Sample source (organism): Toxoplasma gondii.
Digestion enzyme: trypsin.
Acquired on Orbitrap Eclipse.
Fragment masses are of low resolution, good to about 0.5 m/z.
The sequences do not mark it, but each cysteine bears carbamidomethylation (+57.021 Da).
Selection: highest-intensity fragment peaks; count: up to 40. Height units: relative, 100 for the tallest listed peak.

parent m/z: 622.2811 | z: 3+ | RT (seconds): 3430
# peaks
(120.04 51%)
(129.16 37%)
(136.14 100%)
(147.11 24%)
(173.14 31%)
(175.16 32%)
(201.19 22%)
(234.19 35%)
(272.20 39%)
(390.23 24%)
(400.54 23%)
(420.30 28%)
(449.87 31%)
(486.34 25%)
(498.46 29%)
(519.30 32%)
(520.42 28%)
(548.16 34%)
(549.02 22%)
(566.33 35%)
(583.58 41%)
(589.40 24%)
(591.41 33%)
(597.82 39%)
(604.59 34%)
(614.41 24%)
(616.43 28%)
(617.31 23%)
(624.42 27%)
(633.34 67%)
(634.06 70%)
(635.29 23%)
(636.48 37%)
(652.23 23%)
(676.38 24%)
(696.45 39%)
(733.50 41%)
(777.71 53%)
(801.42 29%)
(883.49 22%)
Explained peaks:
immonium Y 136.14
immonium F 120.04
y7 733.50
b3-H2O 272.20
y1-H2O 129.16
y2 234.19
y5 519.30
y3++ 175.16
precursor-H2O+++ 616.43
y4 420.30
b11-H2O++ 614.41
y1 147.11
b2-H2O 201.19
Leading candidate: AFAM[+15.9949]DNSDTYLTVADSK
Chance of being right: 90%
Other candidates: nothing close
Calculated monoisotopic mass: 1863.8197 Da | Mass error: +1.0 ppm | Backbone bonds with an ion: 6 of 16 | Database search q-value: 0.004 | Taxon: Toxoplasma gondii | Order not fixed by the main ion series: A1-Y10, L11-T12